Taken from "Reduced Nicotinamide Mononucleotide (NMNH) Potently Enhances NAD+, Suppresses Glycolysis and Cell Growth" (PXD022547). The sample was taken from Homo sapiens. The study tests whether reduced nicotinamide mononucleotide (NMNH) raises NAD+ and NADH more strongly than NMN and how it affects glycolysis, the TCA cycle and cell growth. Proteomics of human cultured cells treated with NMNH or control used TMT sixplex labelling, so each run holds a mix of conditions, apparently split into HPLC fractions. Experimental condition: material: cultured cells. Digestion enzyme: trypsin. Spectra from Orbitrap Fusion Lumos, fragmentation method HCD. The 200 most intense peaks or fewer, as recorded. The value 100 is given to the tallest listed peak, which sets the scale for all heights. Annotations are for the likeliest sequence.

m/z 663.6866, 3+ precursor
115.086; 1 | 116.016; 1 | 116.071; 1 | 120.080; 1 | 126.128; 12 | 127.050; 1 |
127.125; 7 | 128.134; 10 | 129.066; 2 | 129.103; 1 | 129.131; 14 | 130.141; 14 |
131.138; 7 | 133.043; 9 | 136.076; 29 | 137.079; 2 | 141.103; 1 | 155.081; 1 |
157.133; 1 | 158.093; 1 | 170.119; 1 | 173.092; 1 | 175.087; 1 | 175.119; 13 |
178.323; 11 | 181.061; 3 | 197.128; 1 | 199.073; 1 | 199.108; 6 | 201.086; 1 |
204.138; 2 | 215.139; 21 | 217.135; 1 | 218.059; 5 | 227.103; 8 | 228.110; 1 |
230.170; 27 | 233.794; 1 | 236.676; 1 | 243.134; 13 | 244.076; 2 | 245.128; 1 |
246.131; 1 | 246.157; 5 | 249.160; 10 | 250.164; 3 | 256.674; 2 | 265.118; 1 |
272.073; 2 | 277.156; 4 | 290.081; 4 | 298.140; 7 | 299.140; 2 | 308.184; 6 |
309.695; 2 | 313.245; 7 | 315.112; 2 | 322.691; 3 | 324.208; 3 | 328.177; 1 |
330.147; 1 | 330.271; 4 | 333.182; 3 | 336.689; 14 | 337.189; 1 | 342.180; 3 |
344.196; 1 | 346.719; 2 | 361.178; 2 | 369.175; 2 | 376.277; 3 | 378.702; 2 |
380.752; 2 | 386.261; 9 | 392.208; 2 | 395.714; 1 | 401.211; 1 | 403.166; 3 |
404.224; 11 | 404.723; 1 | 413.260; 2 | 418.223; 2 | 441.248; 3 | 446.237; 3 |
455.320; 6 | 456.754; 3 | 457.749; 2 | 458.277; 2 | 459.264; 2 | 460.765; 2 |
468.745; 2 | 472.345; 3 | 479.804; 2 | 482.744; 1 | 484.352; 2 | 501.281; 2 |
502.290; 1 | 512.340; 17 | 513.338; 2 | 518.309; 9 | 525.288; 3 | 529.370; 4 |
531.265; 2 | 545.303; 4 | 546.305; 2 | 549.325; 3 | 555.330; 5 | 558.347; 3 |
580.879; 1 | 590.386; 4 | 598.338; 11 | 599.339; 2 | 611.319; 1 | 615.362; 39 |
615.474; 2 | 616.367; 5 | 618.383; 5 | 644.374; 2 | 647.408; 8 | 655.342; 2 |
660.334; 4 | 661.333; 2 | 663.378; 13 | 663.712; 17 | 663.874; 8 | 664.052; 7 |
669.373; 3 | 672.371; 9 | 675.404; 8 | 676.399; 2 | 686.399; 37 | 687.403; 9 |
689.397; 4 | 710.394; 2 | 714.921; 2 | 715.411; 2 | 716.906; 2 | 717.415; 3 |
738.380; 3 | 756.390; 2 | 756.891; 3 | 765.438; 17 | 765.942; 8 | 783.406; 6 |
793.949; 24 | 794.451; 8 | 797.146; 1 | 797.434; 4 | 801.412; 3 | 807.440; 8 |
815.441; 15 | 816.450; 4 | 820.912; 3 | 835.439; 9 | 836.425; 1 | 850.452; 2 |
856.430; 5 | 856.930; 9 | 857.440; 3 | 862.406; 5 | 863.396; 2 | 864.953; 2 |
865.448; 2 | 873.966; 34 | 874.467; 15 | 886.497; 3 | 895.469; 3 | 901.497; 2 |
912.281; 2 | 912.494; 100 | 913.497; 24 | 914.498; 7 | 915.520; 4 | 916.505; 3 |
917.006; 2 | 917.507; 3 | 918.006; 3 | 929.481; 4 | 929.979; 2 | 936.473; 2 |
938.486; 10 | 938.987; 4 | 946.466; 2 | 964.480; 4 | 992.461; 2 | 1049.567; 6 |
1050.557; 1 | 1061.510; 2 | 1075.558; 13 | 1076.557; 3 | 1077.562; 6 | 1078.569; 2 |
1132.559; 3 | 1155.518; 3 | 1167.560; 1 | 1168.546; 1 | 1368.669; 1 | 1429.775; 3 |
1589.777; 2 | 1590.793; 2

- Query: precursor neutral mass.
  That works out to 1988.038 Da: (m/z − 1.00728) × 3.

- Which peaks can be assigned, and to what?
  175.119 y1 +R | 518.309 y4 +PFV | 615.362 y5 +P | 308.184 y5++ | 686.399 y6 +A | 815.441 y7 +E | 912.494 y8 +P | 456.754 y8++ | 1075.558 y9 +Y | 716.906 y10++ +K[TMT6plex] | 765.438 y11++ +P | 793.949 y12++ +G | 873.966 y13++ +C[Carbamidomethyl] | 938.486 y14++ +E | 243.134 b2 +IE | 403.166 b3 +C[Carbamidomethyl] | 457.749 b6++ +GPK[TMT6plex] | 1077.562 b7 +Y | 158.093 y1-NH3 | 501.281 y4-NH3 | 598.338 y5-NH3 | 669.373 y6-NH3 | 797.434 y7-H2O | 895.469 y8-NH3 | 864.953 y13-H2O++ | 929.481 y14-H2O++ | 215.139 a2 | 1049.567 a7 | 155.081 internal GP | 173.092 internal EA-CO | 199.108 internal PE-CO | 201.086 internal EA | 217.135 internal PF-CO | 218.059 internal C[Carbamidomethyl]G | 227.103 internal PE | 245.128 internal PF | 272.073 internal EC[Carbamidomethyl]-H2O | 290.081 internal EC[Carbamidomethyl] | 298.140 internal PEA | 315.112 internal C[Carbamidomethyl]GP | 342.180 internal PPF | 344.196 internal PFV | 441.248 internal PPFV | 455.320 internal PK[TMT6plex] | 512.340 internal GPK[TMT6plex] | 618.383 internal PK[TMT6plex]Y | 672.371 internal C[Carbamidomethyl]GPK[TMT6plex] | 675.404 internal GPK[TMT6plex]Y | 915.520 internal PK[TMT6plex]YPEA | 120.080 Imm-F | 133.043 Imm-C(cam) | 136.076 Imm-Y | 230.170 intact tag | 126.128 tag reporter | 127.125 tag reporter | 128.134 tag reporter | 129.131 tag reporter | 130.141 tag reporter | 131.138 tag reporter | 137.079 Imm-Y M+1 | 299.140 internal PEA M+1 | 599.339 y5-NH3 M+1 | 616.367 y5 M+1 | 687.403 y6 M+1 | 765.942 y11++ M+1 | 794.451 y12++ M+1 | 816.450 y7 M+1 | 865.448 y13-H2O++ M+1 | 874.467 y13++ M+1 | 913.497 y8 M+1 | 914.498 y8 M+2 | 929.979 y14-H2O++ M+1 | 938.987 y14++ M+1 | 1076.557 y9 M+1 | 1078.569 b7 M+1

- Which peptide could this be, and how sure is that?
  IEC[Carbamidomethyl]GPK[TMT6plex]YPEAPPFVR, 0.99

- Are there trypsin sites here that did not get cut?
  Yes: after K6 (1 in all).